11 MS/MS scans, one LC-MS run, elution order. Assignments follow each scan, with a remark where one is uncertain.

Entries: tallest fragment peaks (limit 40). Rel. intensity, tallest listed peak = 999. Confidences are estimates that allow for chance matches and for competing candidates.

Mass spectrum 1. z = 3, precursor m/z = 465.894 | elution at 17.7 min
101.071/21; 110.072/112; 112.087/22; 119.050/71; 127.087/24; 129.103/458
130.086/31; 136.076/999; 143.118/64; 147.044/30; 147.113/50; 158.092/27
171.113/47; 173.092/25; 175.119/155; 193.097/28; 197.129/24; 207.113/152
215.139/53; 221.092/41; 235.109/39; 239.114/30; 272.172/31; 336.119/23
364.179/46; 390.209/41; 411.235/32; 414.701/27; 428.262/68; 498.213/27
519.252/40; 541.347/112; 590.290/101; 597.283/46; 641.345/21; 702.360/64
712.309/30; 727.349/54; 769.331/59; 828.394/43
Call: YAYGITHAESQR - almost certain
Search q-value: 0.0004
Precursor neutral mass: 1394.660 Da
Residues whose order the peaks leave open: Y1-A2, Y3-I5, S10-Q11
Peaks accounted for:
101.071	imm(Q)
110.072	imm(H)
112.087	imm(R-NH3)
136.076	imm(Y)
143.118	int(GI-CO)
158.092	y(1)-NH3
171.113	int(GI)
175.119	y(1)
193.097	int(YG-CO)
197.129	int(IT-H2O)
207.113	a(2)
215.139	int(IT)
221.092	int(YG)
235.109	b(2)
239.114	int(TH)
364.179	y(6)++
390.209	y(3)
414.701	y(7)++
519.252	y(4)
590.290	y(5)
727.349	y(6)
828.394	y(7)

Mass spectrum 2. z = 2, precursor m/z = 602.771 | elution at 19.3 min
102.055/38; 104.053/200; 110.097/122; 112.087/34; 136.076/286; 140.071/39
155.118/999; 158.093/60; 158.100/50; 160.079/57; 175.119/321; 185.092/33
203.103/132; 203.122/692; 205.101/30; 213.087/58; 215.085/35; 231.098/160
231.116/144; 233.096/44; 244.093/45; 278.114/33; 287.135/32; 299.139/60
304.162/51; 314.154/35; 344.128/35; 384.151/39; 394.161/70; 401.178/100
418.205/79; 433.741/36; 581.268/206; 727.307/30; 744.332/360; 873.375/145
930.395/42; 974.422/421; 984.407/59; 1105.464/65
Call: VMTEYYNER - almost certain
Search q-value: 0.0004
Precursor neutral mass: 1203.527 Da
Residues whose order the peaks leave open: none
Peaks accounted for:
102.055	imm(E)
104.053	imm(M)
112.087	imm(R-NH3)
136.076	imm(Y)
158.093	y(1)-NH3
175.119	y(1)
203.103	int(TE-CO)
203.122	a(2)
205.101	int(MT-CO)
213.087	int(TE-H2O)
215.085	int(MT-H2O)
231.098	int(TE)
231.116	b(2)
233.096	int(MT)
244.093	int(NE)
278.114	int(YN)
287.135	y(2)-NH3
304.162	y(2)
314.154	b(3)-H2O
394.161	int(TEY)
401.178	y(3)-NH3
418.205	y(3)
581.268	y(4)
727.307	y(5)-NH3
744.332	y(5)
873.375	y(6)
974.422	y(7)
1105.464	y(8)

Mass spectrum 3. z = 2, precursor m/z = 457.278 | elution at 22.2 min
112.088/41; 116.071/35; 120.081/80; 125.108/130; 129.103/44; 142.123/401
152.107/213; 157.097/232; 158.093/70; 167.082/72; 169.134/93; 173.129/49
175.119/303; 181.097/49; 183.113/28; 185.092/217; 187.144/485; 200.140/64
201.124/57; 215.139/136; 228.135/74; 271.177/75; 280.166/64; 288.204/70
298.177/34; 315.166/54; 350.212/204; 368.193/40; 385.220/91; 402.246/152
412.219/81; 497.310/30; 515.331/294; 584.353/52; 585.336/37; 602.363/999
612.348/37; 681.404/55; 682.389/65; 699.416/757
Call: LTPSLNLR - almost certain
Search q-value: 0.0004
Precursor neutral mass: 912.541 Da
Residues whose order the peaks leave open: L1-T2
Peaks accounted for:
112.088	imm(R-NH3)
157.097	int(PS-CO)
158.093	y(1)-NH3
167.082	int(PS-H2O)
173.129	int(SL-CO)
175.119	y(1)
183.113	int(SL-H2O)
185.092	int(PS)
187.144	a(2)
200.140	int(LN-CO)
201.124	int(SL)
215.139	b(2)
228.135	int(LN)
271.177	y(2)-NH3
280.166	int(PSL-H2O)
288.204	y(2)
298.177	int(PSL)
315.166	int(SLN)
350.212	y(6)++
385.220	y(3)-NH3
402.246	y(3)
412.219	int(PSLN)
515.331	y(4)
584.353	y(5)-H2O
585.336	y(5)-NH3
602.363	y(5)
681.404	y(6)-H2O
682.389	y(6)-NH3
699.416	y(6)

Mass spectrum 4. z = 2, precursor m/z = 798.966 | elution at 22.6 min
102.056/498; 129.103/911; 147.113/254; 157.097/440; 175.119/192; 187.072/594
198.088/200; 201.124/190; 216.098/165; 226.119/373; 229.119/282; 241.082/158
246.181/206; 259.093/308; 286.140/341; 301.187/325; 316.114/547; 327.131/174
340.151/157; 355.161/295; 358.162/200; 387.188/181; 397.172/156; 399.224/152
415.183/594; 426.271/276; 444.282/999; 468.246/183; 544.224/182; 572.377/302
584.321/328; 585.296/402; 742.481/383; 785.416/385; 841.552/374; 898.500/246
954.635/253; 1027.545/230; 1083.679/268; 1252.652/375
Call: VGEEVEIVGIKPTVK - almost certain
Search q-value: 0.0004
Precursor neutral mass: 1595.917 Da
Residues whose order the peaks leave open: V1-G2, G9-I10, P12-T13
Peaks accounted for:
102.056	imm(E)
129.103	a(2)
147.113	y(1)
157.097	b(2)
187.072	int(GE)
201.124	int(TV)
229.119	int(EV)
241.082	int(EE-H2O)
246.181	y(2)
259.093	int(EE)
286.140	b(3)
316.114	int(GEE)
340.151	int(EEV-H2O)
358.162	int(EEV)
387.188	a(4)
397.172	b(4)-H2O
399.224	int(EIVG)
415.183	b(4)
426.271	y(4)-H2O
444.282	y(4)
572.377	y(5)
742.481	y(7)
841.552	y(8)
954.635	y(9)
1083.679	y(10)

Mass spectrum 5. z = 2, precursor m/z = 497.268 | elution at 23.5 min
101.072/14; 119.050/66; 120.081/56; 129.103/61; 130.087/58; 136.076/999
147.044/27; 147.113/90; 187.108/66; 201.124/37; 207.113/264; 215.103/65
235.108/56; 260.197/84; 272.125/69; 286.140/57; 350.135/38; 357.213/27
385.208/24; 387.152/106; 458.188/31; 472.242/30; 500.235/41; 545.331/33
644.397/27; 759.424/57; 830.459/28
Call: YADVGDIIK - almost certain
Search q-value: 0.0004
Precursor neutral mass: 992.521 Da
Residues whose order the peaks leave open: G5-I7
Peaks accounted for:
129.103	y(1)-H2O
130.087	y(1)-NH3
136.076	imm(Y)
147.113	y(1)
187.108	int(DV-CO)
207.113	a(2)
215.103	int(DV)
235.108	b(2)
260.197	y(2)
272.125	int(DVG)
286.140	int(ADV)
350.135	b(3)
385.208	int(VGDI)
387.152	int(DVGD)
545.331	y(5)
644.397	y(6)
759.424	y(7)
830.459	y(8)

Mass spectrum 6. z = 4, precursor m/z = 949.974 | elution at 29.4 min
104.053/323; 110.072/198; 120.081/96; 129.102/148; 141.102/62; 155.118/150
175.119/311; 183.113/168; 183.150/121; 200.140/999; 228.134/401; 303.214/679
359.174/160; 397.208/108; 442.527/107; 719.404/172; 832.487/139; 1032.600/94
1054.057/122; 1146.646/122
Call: NLMQSEIYHFAQNNPLADFSSDKNSILTLSDKR - highly likely
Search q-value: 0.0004
Precursor neutral mass: 3795.867 Da
Residues whose order the peaks leave open: N1-L2, Q4-N14, P15-K23, S25-I26, T28-D31
Peaks accounted for:
104.053	imm(M)
110.072	imm(H)
120.081	imm(F)
175.119	y(1)
200.140	a(2)
228.134	b(2)
303.214	y(2)
359.174	b(3)
397.208	int(PLAD)
719.404	y(6)
832.487	y(7)
1032.600	y(9)
1054.057	y(19)++
1146.646	y(10)

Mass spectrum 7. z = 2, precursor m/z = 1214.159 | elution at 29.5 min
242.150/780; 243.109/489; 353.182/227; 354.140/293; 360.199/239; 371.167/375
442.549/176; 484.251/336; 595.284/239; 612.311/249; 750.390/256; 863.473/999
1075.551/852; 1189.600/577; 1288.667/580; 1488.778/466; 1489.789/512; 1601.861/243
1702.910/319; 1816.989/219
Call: IQNQQLTLSIVNPDLNLYQGR - almost certain
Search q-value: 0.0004
Precursor neutral mass: 2426.303 Da
Residues whose order the peaks leave open: I1-Q2, N3-Q4, S9-I10, P13-D14, N16-Y18, Q19-R21
Peaks accounted for:
242.150	b(2)
243.109	int(QN)
360.199	y(3)
371.167	int(QNQ)
484.251	b(4)
595.284	b(5)-NH3
612.311	b(5)
750.390	y(6)
863.473	y(7)
1075.551	y(9)
1189.600	y(10)
1288.667	y(11)
1488.778	y(13)
1489.789	y(13) M+1
1601.861	y(14)
1702.910	y(15)

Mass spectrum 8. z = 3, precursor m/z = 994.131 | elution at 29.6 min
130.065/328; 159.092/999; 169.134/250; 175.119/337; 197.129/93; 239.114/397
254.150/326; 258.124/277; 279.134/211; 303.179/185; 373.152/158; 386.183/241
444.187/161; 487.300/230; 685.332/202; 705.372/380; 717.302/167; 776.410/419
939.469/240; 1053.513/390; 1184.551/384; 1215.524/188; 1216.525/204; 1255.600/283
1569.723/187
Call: THFEGINAESEPVGAWAMNYASMAIQR - almost certain
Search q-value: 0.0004
Precursor neutral mass: 2979.371 Da
Residues whose order the peaks leave open: T1-H2, E4-I6, N7-E11, P12-V13, G14-W16, S22-M23, A24-I25
Peaks accounted for:
159.092	imm(W)
169.134	int(PV-CO)
175.119	y(1)
197.129	int(PV)
239.114	b(2)
254.150	int(PVG)
258.124	int(AW)
303.179	y(2)
386.183	b(3)
487.300	y(4)
685.332	b(6)
705.372	y(6)
776.410	y(7)
939.469	y(8)
1053.513	y(9)
1184.551	y(10)
1215.524	b(11)
1216.525	b(11) M+1
1255.600	y(11)
1569.723	y(14)

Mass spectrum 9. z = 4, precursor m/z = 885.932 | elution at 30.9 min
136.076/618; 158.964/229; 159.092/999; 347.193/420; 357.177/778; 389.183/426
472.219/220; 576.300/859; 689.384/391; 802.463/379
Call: IENMPYQTTLQQGDWLIDSNGNGYLITQAEK - about even
Precursor neutral mass: 3539.699 Da
Peaks accounted for:
136.076	imm(Y)
159.092	imm(W)
347.193	y(3)
357.177	b(3)
389.183	int(PYQ)
472.219	int(GDWL)
576.300	y(5)
689.384	y(6)
802.463	y(7)

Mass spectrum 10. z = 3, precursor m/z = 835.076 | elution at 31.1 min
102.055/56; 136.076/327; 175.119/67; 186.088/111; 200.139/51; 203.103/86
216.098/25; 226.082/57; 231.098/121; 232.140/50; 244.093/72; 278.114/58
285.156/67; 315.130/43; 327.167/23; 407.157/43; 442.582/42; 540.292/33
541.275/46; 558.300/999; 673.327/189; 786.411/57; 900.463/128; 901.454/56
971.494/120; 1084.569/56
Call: TEGQEALNGLYNELANIDPTQGR - highly likely
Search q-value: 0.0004
Precursor neutral mass: 2502.206 Da
Residues whose order the peaks leave open: T1-E2, G3-E13, A15-N16, P19-Q21
Peaks accounted for:
102.055	imm(E)
136.076	imm(Y)
175.119	y(1)
186.088	int(GQ)
203.103	a(2)
216.098	int(NE-CO)
226.082	int(NE-H2O)
231.098	b(2)
232.140	y(2)
244.093	int(NE)
278.114	int(YN)
285.156	int(LNG)
315.130	int(EGQ)
327.167	int(PTQ)
407.157	int(YNE)
540.292	y(5)-H2O
541.275	y(5)-NH3
558.300	y(5)
673.327	y(6)
786.411	y(7)
971.494	y(9)
1084.569	y(10)

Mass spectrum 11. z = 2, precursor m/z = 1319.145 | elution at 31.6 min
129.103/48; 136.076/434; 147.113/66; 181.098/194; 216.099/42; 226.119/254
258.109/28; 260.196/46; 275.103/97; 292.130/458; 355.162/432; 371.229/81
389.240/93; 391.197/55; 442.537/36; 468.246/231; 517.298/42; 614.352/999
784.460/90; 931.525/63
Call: YQVSGDNTELTFTSYFGIPQEIK - highly likely
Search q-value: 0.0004
Precursor neutral mass: 2636.275 Da
Residues whose order the peaks leave open: Y1-Q2, S4-Y15, G17-I18
Peaks accounted for:
129.103	y(1)-H2O
136.076	imm(Y)
147.113	y(1)
216.099	int(NT)
226.119	int(PQ)
258.109	int(QE)
260.196	y(2)
275.103	b(2)-NH3
292.130	b(2)
355.162	int(PQE)
371.229	y(3)-H2O
389.240	y(3)
391.197	b(3)
468.246	int(IPQE)
517.298	y(4)
614.352	y(5)
784.460	y(7)
931.525	y(8)

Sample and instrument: Peptides were generated by digestion with trypsin. Instrument for these spectra: Q Exactive.